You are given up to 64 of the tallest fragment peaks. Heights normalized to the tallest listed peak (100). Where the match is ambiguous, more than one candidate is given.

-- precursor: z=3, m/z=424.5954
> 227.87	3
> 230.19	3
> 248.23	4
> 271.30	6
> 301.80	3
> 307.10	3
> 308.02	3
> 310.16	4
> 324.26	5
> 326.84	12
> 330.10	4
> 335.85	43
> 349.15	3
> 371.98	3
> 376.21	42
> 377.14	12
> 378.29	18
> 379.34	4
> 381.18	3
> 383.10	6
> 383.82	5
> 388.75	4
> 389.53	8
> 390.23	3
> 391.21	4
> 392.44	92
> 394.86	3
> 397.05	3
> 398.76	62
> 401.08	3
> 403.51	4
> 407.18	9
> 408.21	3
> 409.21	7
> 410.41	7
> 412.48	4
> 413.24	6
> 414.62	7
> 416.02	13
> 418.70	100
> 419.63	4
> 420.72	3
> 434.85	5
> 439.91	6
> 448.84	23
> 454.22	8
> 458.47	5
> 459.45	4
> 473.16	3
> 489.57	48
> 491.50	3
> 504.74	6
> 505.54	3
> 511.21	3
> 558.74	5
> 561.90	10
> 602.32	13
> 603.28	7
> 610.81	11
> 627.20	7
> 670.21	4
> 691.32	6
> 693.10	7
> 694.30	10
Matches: {"[+229.1629]-SHSELLK[+229.1629]": "90%"}
Theoretical neutral mass: 1270.7651 Da
Precursor error: -0.6 ppm
Share of listed intensity explained: 55%
Cleavages seen: 4 of 6
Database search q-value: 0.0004
Species: Mus musculus
Measured neutral mass: 1270.764 Da
Residues whose order the peaks leave open: S1-H2, S3-E4
Peak annotations:
326.84: b4-H2O(2+)
335.85: b4(2+)
376.21: y1
377.14: y1 iso1
392.44: b5(2+)
418.70: precursor-H2O(3+)
448.84: b6(2+)
454.22: b2
489.57: y2
602.32: y3
603.28: y3 iso1
670.21: b4

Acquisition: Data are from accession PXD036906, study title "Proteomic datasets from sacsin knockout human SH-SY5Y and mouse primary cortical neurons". The biological material was derived from Mus musculus. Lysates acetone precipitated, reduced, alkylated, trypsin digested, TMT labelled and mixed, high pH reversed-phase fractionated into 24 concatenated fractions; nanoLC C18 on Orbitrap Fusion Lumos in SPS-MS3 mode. The proteins were cleaved with trypsin. The fragmentation method was CID. The fragment scans are low resolution (about ±0.5 m/z).